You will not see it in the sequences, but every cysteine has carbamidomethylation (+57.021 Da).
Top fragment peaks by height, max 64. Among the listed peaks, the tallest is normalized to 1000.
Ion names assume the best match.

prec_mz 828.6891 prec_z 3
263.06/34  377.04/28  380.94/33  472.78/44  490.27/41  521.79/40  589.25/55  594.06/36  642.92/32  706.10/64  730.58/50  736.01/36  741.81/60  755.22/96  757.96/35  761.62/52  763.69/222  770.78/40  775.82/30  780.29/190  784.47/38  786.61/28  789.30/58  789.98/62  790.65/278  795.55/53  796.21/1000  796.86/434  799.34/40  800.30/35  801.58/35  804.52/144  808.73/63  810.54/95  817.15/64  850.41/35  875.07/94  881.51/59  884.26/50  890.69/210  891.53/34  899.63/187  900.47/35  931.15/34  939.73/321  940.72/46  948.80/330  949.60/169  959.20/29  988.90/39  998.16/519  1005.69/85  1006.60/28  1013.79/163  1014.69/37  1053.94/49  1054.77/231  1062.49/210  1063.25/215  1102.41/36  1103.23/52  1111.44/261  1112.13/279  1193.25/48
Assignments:
mz,ion
642.92,y10 2+
755.22,y12 2+
948.80,y15 2+
998.16,y16 2+
1054.77,y17 2+
1111.44,y18 2+
1193.25,y19 2+
263.06,b2
377.04,b3
490.27,b4
589.25,b5
472.78,y8-H3PO4 2+
810.54,y13-H2O 2+
875.07,y14-H2O 2+
899.63,y15-H3PO4 2+
1005.69,y17-H3PO4 2+
1062.49,y18-H3PO4 2+
796.21,p-H3PO4 3+
Peptide call: VYNLVEEEGS[Phospho]LES[Phospho]DDDKVKR
Match probability: 0.99
Mods: phosphorylation on S10 and phosphorylation on S13
Intensity explained: 45%
Bonds covered: 7 of 19
Measured neutral mass: 2483.045 Da
Order not fixed by the main ion series: G9-S10, L11-R20

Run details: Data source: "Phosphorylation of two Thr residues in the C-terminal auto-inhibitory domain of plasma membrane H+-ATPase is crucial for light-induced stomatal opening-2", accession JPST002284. This sample is of Arabidopsis thaliana origin. Proteins were cut into peptides with trypsin. The instrument in this experiment was LTQ Orbitrap. The fragment scans are low resolution (about ±0.5 m/z).